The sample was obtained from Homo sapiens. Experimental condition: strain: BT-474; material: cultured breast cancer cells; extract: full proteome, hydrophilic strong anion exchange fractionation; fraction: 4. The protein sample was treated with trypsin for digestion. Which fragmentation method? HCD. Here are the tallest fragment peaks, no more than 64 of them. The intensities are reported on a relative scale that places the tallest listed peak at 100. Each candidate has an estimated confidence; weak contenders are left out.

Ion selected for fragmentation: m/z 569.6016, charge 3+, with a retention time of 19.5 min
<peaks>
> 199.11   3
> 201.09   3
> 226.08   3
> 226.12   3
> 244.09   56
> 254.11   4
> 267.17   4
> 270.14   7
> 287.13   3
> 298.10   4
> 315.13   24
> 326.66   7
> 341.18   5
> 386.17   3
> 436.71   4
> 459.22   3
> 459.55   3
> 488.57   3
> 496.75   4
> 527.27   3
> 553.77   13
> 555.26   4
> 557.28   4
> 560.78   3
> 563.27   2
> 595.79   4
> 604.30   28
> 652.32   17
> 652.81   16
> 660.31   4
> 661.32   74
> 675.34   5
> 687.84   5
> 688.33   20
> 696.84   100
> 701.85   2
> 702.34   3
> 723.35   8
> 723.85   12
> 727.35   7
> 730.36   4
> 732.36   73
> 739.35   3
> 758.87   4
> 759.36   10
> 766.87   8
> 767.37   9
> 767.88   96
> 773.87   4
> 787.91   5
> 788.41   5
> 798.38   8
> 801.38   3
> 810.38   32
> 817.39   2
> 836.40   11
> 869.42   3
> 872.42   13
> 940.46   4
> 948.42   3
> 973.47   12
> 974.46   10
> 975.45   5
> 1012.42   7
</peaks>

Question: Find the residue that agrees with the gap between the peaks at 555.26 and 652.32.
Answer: Observed difference: 97.06. Matching residue: proline (P). Residue mass: 97.05.

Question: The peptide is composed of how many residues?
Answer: A total of 16 residues.

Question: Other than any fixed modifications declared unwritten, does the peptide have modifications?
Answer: Yes. Reportable: carbamylation on the N-terminus.

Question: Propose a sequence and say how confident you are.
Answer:
- (+43.01)-EAAANTNRPSPGGHER: 99%

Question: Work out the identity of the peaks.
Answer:
- y5, 555.26
- y6 +P, 652.32
- y6++, 326.66
- y7 +S, 739.35
- y8 +P, 836.40
- y9++ +R, 496.75
- y10++ +N, 553.77
- y11++ +T, 604.30
- y12++ +N, 661.32
- y13++ +A, 696.84
- y14++ +A, 732.36
- y14+++, 488.57
- y15++ +A, 767.88
- b2 +(+43.01)-EA, 244.09
- b3 +A, 315.13
- b4 +A, 386.17
- y11-NH3++, 595.79
- y12-NH3++, 652.81
- y13-H2O++, 687.84
- y13-NH3++, 688.33
- y14-H2O++, 723.35
- y14-NH3++, 723.85
- y15-H2O++, 758.87
- y15-NH3++, 759.36
- b2-H2O, 226.08
- a3, 287.13